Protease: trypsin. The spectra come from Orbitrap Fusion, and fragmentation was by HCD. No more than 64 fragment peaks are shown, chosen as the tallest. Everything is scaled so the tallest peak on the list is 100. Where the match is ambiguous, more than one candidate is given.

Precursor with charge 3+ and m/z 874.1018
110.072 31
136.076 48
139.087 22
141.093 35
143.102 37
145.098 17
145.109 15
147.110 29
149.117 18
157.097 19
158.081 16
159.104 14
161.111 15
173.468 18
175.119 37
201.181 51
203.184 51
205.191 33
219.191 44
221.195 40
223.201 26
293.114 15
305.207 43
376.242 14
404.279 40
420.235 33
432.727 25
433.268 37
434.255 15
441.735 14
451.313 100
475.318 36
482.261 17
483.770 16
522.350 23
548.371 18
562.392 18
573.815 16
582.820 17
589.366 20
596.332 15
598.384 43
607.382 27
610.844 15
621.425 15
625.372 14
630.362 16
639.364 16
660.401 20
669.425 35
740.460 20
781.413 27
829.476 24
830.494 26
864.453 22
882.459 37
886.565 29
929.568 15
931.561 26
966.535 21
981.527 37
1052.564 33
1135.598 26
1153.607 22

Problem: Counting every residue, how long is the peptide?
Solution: A total of 18 residues.

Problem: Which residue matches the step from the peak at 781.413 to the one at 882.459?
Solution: Observed 101.046, residue mass 101.048, matched to threonine (T).

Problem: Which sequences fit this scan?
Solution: (+304.21)-QYGQTVATYESC(+57.02)STAAFK(+304.21) (confidence 99%)

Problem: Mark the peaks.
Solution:
- 136.076: immonium Y
- 433.268: b1
- 451.313: y1
- 596.332: b2
- 598.384: y2
- 669.425: y3
- 740.460: y4
- 781.413: b4
- 864.453: b5-H2O
- 882.459: b5
- 981.527: b6
- 1052.564: b7
- 1135.598: b8-H2O
- 1153.607: b8

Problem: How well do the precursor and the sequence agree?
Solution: The theoretical value, m/z 874.1106, yields a relative error of -10.1 ppm.

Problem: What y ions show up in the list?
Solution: y1, y2, y3 and y4.